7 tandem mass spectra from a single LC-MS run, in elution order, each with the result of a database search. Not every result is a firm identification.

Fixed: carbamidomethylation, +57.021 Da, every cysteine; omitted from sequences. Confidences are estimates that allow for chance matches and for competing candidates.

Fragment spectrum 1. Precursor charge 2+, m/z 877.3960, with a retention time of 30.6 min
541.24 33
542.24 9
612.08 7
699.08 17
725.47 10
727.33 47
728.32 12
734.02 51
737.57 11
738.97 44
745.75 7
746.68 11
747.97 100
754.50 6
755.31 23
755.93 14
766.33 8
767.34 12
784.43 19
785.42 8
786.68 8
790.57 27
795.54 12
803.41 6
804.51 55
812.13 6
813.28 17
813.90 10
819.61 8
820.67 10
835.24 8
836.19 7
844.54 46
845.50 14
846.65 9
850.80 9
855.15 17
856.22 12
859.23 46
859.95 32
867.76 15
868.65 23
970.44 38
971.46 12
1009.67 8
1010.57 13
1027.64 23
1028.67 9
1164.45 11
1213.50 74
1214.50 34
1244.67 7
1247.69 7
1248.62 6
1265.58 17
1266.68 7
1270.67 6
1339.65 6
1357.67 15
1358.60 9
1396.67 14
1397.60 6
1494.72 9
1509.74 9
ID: IMIMTDQDQDGSHIK with a sodium ion in place of a proton (+21.982 Da); the site is not settled
Certainty: 0.90
Competing matches: n/a
Fragment assignments: 541.24: y5, 784.43: y7, 1027.64: y9, 1164.45: y10, 1265.58: y11, 1396.67: y12, 699.08: y12++, 1509.74: y13, 755.31: y13++, 727.33: b6, 970.44: b8, 1213.50: b10, 1270.67: b11, 1357.67: b12, 1494.72: b13, 747.97: b13++, 804.51: b14++, 766.33: y7-H2O, 1247.69: y11-H2O, 1339.65: b12-H2O, 868.65: p-H2O++, 542.24: y5 13C, 728.32: b6 13C, 785.42: y7 13C, 971.46: b8 13C, 1028.67: y9 13C, 1214.50: b10 13C, 1266.68: y11 13C, 1358.60: b12 13C, 1397.60: y12 13C

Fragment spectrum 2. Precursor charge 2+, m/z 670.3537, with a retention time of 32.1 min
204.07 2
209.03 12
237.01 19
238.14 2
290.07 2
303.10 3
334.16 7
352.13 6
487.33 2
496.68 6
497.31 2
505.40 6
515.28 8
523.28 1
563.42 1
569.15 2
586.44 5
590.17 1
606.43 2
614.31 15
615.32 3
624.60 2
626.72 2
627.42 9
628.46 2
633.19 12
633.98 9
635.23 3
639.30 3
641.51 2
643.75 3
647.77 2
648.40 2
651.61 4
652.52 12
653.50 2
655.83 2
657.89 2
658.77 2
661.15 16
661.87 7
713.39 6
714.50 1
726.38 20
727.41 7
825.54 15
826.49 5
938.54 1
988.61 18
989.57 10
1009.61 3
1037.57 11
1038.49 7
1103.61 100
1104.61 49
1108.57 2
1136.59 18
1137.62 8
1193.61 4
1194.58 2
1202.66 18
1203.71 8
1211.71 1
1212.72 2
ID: HVDYVVD[Dehydrated]QVVGK
Certainty: 0.85
Competing matches: n/a
Fragment assignments: 204.07: y2, 303.10: y3, 627.42: y6, 726.38: y7, 825.54: y8, 988.61: y9, 1103.61: y10, 1202.66: y11, 237.01: b2, 352.13: b3, 515.28: b4, 614.31: b5, 713.39: b6, 938.54: b8, 1037.57: b9, 1136.59: b10, 1193.61: b11, 334.16: b3-H2O, 497.31: b4-H2O, 209.03: a2, 487.33: a4, 586.44: a5, 1009.61: a9, 661.15: p-H2O++, 615.32: b5 13C, 628.46: y6 13C, 714.50: b6 13C, 727.41: y7 13C, 826.49: y8 13C, 989.57: y9 13C, 1038.49: b9 13C, 1104.61: y10 13C, 1137.62: b10 13C, 1194.58: b11 13C, 1203.71: y11 13C

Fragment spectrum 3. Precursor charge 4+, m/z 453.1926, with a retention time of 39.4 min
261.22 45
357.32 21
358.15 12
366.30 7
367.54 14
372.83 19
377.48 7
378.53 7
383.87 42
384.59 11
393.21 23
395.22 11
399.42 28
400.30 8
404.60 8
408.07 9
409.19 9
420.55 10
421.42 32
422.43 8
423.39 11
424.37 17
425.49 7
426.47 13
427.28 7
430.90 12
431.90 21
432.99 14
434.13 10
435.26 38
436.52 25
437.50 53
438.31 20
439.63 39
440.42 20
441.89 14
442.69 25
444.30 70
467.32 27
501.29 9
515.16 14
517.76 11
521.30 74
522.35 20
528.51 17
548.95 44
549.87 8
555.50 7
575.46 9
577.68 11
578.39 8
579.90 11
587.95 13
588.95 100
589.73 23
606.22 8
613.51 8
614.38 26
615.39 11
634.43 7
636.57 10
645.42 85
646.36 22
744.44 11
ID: MLDGLDPHPM[Oxidation]LPNYK, carrying an iron(III) ion in place of three protons (+52.911 Da) at an undetermined site
Certainty: 0.45
Competing matches: M[Oxidation]LDGLDPHPMLPNYK plus an iron(III) ion in place of three protons (+52.911 Da), site not determined, 0.40
Too few site-determining ions to place the modification firmly.
Fragment assignments, assuming the first: 424.37: y3, 521.30: y4, 261.22: y4++, 634.43: y5, 439.63: y7++, 515.16: b9++, 588.95: b10++, 645.42: b11++, 522.35: y4 13C

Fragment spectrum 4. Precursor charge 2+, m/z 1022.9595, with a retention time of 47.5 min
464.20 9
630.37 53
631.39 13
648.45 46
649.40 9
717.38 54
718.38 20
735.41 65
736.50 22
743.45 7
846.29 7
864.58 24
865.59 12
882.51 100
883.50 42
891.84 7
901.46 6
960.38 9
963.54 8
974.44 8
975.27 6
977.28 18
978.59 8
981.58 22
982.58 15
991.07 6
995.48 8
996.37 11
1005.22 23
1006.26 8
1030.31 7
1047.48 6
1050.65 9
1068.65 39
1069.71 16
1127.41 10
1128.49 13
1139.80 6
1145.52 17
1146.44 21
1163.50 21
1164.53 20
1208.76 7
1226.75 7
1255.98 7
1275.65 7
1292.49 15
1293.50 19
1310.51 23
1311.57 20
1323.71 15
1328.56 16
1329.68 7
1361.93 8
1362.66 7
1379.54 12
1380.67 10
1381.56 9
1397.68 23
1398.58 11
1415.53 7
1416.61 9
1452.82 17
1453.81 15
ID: FDSNEED[Dehydrated]SASVFSPSFGLK
Certainty: 0.65
Competing matches: FDSNEEDS[Dehydrated]ASVFSPSFGLK, 0.15
Too few site-determining ions to place the modification firmly.
Fragment assignments, assuming the first: 648.45: y6, 735.41: y7, 882.51: y8, 981.58: y9, 1068.65: y10, 1139.80: y11, 1226.75: y12, 1323.71: y13, 1452.82: y14, 891.84: y17++, 464.20: b4, 977.28: b9, 1163.50: b11, 1310.51: b12, 1397.68: b13, 630.37: y6-H2O, 864.58: y8-H2O, 963.54: y9-H2O, 1050.65: y10-H2O, 1208.76: y12-H2O, 960.38: b9-NH3, 1047.48: b10-NH3, 1145.52: b11-H2O, 1146.44: b11-NH3, 1292.49: b12-H2O, 1293.50: b12-NH3, 1379.54: b13-H2O, 649.40: y6 13C, 736.50: y7 13C, 865.59: y8-H2O 13C, 883.50: y8 13C, 982.58: y9 13C, 1069.71: y10 13C, 1311.57: b12 13C, 1380.67: b13-H2O 13C, 1398.58: b13 13C, 1453.81: y14 13C

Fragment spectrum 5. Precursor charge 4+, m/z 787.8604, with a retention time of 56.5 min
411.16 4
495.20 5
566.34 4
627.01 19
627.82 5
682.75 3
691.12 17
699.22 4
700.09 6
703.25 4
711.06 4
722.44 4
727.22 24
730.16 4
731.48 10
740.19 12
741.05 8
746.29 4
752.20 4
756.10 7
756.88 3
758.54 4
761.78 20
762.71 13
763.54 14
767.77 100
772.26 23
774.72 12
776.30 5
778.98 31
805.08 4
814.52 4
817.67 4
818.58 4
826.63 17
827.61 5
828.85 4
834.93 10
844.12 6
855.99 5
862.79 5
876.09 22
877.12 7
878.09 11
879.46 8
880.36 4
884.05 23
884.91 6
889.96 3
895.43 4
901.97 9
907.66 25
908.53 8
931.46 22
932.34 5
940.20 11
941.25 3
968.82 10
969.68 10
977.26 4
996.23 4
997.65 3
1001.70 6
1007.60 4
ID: EDLAAFVEELDKVESQEREDVLAGM[Oxidation]SGK plus a calcium ion in place of two protons (+37.947 Da), site not determined
Certainty: 0.90
Competing matches: n/a
Fragment assignments: 495.20: y5, 566.34: y6, 761.78: y14++, 826.63: y15++, 876.09: y16++, 940.20: y17++, 997.65: y18++, 834.93: y22+++, 884.05: y23+++, 907.66: y24+++, 746.29: b7, 411.16: b4-H2O

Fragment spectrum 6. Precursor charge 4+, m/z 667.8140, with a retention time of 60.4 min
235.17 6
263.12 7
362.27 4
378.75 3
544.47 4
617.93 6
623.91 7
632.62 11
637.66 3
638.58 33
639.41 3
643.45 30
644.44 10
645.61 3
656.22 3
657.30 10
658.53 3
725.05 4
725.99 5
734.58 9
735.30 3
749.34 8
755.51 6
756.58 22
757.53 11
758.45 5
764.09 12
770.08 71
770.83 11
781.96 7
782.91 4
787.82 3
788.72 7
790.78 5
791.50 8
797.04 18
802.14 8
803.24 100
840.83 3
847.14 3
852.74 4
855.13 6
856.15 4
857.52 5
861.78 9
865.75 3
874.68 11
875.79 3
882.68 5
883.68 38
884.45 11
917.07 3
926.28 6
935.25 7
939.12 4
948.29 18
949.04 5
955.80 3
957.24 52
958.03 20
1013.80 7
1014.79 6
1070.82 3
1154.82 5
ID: VYVPALIFGQLLTSSNYDDDEKK and an iron(III) ion in place of three protons (+52.911 Da), position not fixed by the fragments
Certainty: 0.40
Competing matches: n/a
Fragment assignments: 802.14: y6, 734.58: y12++, 790.78: y13++, 855.13: y14++, 883.68: y15++, 957.24: y16++, 638.58: y16+++, 770.08: y20+++, 263.12: b2, 362.27: b3, 643.45: b6, 756.58: b7, 852.74: b16++, 235.17: a2, 632.62: y16-H2O+++ or y16-NH3+++, 874.68: y15-H2O++ or y15-NH3++, 948.29: y7-NH3 or y16-H2O++, 644.44: b6 13C, 757.53: b7 13C

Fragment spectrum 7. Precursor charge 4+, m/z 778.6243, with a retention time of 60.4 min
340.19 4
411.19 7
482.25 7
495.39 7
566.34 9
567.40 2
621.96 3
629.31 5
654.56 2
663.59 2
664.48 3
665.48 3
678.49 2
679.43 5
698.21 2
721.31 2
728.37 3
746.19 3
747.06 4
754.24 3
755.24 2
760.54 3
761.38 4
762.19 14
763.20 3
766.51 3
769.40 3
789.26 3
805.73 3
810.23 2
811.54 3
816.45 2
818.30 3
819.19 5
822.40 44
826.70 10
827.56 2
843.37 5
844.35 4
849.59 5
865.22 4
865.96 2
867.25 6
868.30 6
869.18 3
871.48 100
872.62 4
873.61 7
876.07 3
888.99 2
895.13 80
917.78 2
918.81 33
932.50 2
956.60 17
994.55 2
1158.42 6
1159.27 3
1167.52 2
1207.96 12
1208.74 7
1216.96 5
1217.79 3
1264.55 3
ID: EDLAAFVEELDKVESQ[Deamidated]EREDVLAGM[Oxidation]SGK
Certainty: 0.60
Competing matches: EDLAAFVEELDKVESQEREDVLAGM[Oxidation]SGK via the M+1 peak, 0.30
The 1 Da shift has two readings: isotope or deamidation.
Fragment assignments, assuming the first: 495.39: y5, 566.34: y6, 679.43: y7, 762.19: y14++, 826.70: y15++, 822.40: y22+++, 871.48: y23+++, 895.13: y24+++, 918.81: y25+++, 956.60: y26+++, 760.54: y8-H2O, 482.25: b5-H2O, 629.31: b6-H2O, 1207.96: b21-H2O++, 567.40: y6 13C

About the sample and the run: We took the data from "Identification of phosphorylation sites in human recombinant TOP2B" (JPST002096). The biological source of the sample is Homo sapiens. Recorded for this sample: strain: HEK293 (protein source); material: recombinant deubiquitinated TOP2B protein, gel band; method: nano C18 LC-MS/MS, LTQ-Orbitrap Velos Pro, CID top-10. The peptides result from digestion with trypsin. Fragment ions were generated by CID. Fragment tolerance: 0.5 m/z.